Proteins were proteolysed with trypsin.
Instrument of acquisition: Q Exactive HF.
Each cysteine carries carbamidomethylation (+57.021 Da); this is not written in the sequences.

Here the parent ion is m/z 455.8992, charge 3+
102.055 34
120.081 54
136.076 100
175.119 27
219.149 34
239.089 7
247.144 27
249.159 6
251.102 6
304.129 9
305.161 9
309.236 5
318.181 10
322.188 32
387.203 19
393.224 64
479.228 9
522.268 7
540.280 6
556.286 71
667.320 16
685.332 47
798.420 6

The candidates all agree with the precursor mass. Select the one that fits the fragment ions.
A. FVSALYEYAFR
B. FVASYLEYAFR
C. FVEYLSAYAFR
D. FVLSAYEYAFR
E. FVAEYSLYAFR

Candidate B, FVASYLEYAFR.

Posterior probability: 0.99
Labelled peaks: 102.055: Imm-E, 120.081: Imm-F, 136.076: Imm-Y, 175.119: y1, 219.149: a2, 247.144: b2, 251.102: internal SY, 305.161: y2-NH3, 318.181: b3, 322.188: y2, 387.203: b4-H2O, 393.224: y3, 556.286: y4, 667.320: y5-H2O, 685.332: y5, 798.420: y6